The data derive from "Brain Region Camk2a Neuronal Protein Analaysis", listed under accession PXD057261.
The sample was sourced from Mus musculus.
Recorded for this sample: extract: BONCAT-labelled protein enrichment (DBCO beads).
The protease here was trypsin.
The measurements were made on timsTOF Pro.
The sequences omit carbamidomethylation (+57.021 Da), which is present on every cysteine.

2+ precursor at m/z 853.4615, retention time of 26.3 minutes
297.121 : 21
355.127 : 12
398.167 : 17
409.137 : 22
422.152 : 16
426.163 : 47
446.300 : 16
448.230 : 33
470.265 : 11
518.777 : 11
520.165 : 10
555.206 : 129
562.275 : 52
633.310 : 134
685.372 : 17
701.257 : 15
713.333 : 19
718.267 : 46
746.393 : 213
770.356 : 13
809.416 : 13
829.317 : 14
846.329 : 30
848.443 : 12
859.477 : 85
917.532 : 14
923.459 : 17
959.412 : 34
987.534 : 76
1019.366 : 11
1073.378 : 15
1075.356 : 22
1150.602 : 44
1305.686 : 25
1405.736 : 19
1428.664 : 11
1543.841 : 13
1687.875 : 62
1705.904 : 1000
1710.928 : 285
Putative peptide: STIVDCLKDLDVSIK
Assignment confidence: about even
Competing matches: none close
Peak identities: 1705.90 p, 1305.69 y11, 446.30 y4, 917.53 y8